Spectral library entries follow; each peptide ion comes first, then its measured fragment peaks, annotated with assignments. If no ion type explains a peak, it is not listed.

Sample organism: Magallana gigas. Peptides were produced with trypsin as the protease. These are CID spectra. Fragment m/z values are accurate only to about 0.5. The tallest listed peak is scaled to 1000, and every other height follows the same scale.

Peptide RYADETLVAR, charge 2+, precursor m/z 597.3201
{175.15, 35} y_1
{328.34, 20} y_3-NH3
{391.37, 36} b_3
{489.34, 69} b_4-NH3
{490.39, 22} b_4-NH3 isotope
{506.32, 682} b_4
{507.33, 142} b_4 isotope
{559.45, 146} y_5
{560.40, 52} y_5 isotope
{588.77, 1000} precursor-H2O 2+
{618.38, 21} b_5-NH3
{635.40, 89} b_5
{636.42, 29} b_5 isotope
{670.42, 43} y_6-H2O
{688.47, 653} y_6
{689.53, 175} y_6 isotope
{736.52, 25} b_6
{803.53, 32} y_7
{849.50, 104} b_7
{850.47, 33} b_7 isotope
{874.43, 54} y_8
{948.59, 130} b_8
{949.59, 40} b_8 isotope
{991.64, 23} a_9
{1019.53, 123} b_9
{1037.52, 106} y_9
{1038.63, 57} y_9 isotope
Match probability: 99%

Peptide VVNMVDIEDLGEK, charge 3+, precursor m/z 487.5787
{333.31, 90} y_3
{386.25, 86} b_7 2+
{459.73, 221} y_8 2+
{561.33, 174} y_5
{658.29, 249} b_6
{681.47, 1000} y_12 2+
{690.34, 353} y_6
Match probability: 85%

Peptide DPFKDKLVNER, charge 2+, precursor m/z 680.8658
{437.36, 33} y_7 2+
{501.51, 38} y_8 2+
{517.34, 15} y_4
{574.93, 58} y_9 2+
{623.60, 1000} y_10 2+
{630.34, 25} y_5
{671.87, 99} precursor-H2O 2+
{758.51, 44} y_6
{873.55, 47} y_7
Match probability: 99%

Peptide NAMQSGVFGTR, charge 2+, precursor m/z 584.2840
{186.02, 78} b_2
{276.25, 51} y_2
{317.16, 330} b_3
{333.20, 279} y_3
{445.18, 109} b_4
{480.35, 637} y_4
{482.91, 151} y_9-H2O 2+
{491.88, 485} y_9 2+
{514.38, 37} b_5-H2O
{532.19, 185} b_5
{571.38, 49} b_6-H2O
{572.20, 76} b_6-NH3
{575.55, 1000} precursor-H2O 2+
{636.46, 350} y_6
{637.51, 50} y_6 isotope
{670.32, 86} b_7-H2O
{671.30, 133} b_7-NH3
{688.36, 224} b_7
{723.45, 724} y_7
{724.49, 62} y_7 isotope
{818.41, 85} b_8-NH3
{833.52, 55} y_8-H2O
{835.47, 130} b_8
{851.51, 904} y_8
{852.50, 94} y_8 isotope
{982.53, 466} y_9
{983.63, 58} y_9 isotope
{993.50, 40} b_10
Match probability: 99%

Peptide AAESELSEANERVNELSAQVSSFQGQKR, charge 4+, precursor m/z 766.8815
{601.31, 51} b_6
{602.33, 24} b_6 isotope
{688.41, 54} b_7
{718.45, 92} y_13 2+
{750.39, 377} y_20 3+
{793.40, 332} y_21 3+
{822.43, 1000} y_22 3+
{840.18, 116} y_15 2+
{860.17, 962} y_23 3+
{903.17, 251} y_24 3+
{932.23, 788} y_25 3+
{975.30, 720} y_26 3+
Match probability: 99%

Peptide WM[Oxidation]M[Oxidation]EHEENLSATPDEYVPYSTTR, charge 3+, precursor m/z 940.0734
{616.90, 51} b_9 2+
{660.24, 40} b_10 2+
{664.57, 307} y_11 2+
{686.82, 117} b_11-H2O 2+
{695.94, 93} b_11 2+
{715.12, 170} y_12 2+
{724.49, 977} y_6
{725.47, 198} y_6 isotope
{737.39, 246} b_12-H2O 2+ or y_19 3+
{746.42, 417} b_12 2+
{793.83, 35} y_14 2+
{823.55, 190} y_7
{824.58, 55} y_7 isotope
{852.59, 45} b_14 2+
{917.05, 155} b_15 2+
{986.53, 109} y_8
{987.65, 34} y_8 isotope
{989.69, 170} b_16-H2O 2+
{998.63, 192} b_16 2+
{1039.22, 813} b_17-H2O 2+
{1048.18, 1000} b_17 2+
{1115.56, 49} y_9
{1221.73, 37} b_20 2+
{1230.62, 41} y_10
{1232.47, 93} b_9
{1233.55, 41} b_9 isotope
{1327.71, 567} y_11
{1328.67, 208} y_11 isotope
{1390.53, 71} b_11
{1428.69, 95} y_12
{1429.80, 41} y_12 isotope
{1473.64, 51} b_12-H2O
{1491.61, 197} b_12
{1492.63, 73} b_12 isotope
Match probability: 98%